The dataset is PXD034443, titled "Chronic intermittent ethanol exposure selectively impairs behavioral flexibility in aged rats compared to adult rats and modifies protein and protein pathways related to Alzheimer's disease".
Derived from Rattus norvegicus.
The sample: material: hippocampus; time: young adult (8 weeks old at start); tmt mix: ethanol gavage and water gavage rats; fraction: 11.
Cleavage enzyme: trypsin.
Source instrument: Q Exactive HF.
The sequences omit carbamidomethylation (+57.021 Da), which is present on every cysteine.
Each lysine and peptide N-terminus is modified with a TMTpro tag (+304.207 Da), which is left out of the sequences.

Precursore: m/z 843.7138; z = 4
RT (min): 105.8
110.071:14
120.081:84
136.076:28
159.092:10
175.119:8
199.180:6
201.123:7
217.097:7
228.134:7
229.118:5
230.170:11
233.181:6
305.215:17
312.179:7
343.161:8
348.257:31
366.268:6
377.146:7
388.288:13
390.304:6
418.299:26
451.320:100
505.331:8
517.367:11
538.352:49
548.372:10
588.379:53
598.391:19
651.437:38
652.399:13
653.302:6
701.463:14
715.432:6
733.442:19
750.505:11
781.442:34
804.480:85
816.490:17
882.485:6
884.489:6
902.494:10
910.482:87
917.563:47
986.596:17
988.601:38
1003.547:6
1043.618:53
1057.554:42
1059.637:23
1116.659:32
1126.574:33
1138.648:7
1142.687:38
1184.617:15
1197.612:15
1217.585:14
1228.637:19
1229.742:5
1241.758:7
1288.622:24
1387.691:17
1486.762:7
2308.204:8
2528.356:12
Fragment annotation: 120.08 immonium F, 201.12 int IS, 228.13 int NI, 229.12 int DL, 305.22 cleaved tag, 343.16 int NDL, 377.15 int FND, 390.30 a(1), 418.30 b(1), 451.32 y(1), 517.37 b(2), 538.35 y(2), 651.44 y(3), 715.43 b(4)-H2O, 733.44 b(4), 750.51 y(4), 804.48 b(5), 917.56 b(6), 988.60 b(7), 1059.64 b(8), 1116.66 b(9), 1138.65 y(7), 1229.74 b(10)
Peptide matches:
1) LVSEAIAAGIFNDLGSGSNIDLCVISK | almost certain
Error: -1.3 ppm; Intensity explained: 46%; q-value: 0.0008; From protein: Proteasome subunit beta type-7 (Psmb7, Q9JHW0); Residues: 197-223; Organism: Rattus norvegicus; Measured neutral mass: 3370.826 Da
Likely co-fragmented peptide: ISFEEFCAVVGGLDIHK/3 at m/z 843.79, with 505.33 b(2), 588.38 y(2), 652.40 b(3), 701.46 y(3), 781.44 b(4), 816.49 y(4), 910.48 b(5), 986.60 y(6), 1043.62 y(7), 1057.55 b(6), 1142.69 y(8), 1217.59 b(7), 1241.76 y(9), 1288.62 b(8), 1387.69 b(9), 1486.76 b(10)